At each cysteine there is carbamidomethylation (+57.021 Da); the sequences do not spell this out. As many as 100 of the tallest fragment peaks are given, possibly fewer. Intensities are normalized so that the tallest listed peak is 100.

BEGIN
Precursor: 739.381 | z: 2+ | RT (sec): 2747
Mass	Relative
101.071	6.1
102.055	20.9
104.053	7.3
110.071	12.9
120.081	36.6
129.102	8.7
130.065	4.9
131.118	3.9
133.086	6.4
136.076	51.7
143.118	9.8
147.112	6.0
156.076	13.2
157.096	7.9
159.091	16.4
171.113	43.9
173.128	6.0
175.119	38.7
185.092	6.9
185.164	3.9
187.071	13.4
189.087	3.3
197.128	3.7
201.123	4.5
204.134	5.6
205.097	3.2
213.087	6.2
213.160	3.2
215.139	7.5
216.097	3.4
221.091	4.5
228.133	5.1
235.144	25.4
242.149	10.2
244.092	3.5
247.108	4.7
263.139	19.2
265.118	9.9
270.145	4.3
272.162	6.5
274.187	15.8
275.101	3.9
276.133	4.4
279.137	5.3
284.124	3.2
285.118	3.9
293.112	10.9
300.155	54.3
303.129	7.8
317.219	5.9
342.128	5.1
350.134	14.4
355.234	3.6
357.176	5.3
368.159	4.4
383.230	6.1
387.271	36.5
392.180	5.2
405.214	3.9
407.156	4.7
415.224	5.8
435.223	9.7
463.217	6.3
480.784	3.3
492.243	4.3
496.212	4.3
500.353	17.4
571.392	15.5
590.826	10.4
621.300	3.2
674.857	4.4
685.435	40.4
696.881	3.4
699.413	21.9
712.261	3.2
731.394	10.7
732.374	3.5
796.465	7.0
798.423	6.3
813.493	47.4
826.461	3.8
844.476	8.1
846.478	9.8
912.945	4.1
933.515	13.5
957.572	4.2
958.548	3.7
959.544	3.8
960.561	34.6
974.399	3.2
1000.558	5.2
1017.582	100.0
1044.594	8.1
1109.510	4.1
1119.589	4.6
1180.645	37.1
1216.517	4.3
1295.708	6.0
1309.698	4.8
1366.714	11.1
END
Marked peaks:
m/z 102.06: imm E
m/z 104.05: imm M
m/z 129.10: y(1)-H2O
m/z 147.11: y(1)
m/z 189.09: b(2)
m/z 204.13: y(2)
m/z 285.12: b(3)-H2O
m/z 303.13: b(3)
m/z 317.22: y(3)
m/z 731.39: y(7)
m/z 826.46: y(8)-H2O
m/z 844.48: y(8)
m/z 1044.59: y(10)
Putative peptide: STNMSILDAEVLGK, 90%
Explained intensity: 9%
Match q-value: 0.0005

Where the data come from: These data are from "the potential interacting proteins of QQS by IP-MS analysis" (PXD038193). Species of origin: Arabidopsis thaliana. Sample conditions: material: anthers; time: flower stage 12-15; genotype: QQS overexpression (35S:QQS-Flag); extract: anti-FLAG immunoprecipitation. Proteins were digested with trypsin. Tandem mass spectra were obtained on LTQ by means of HCD fragmentation.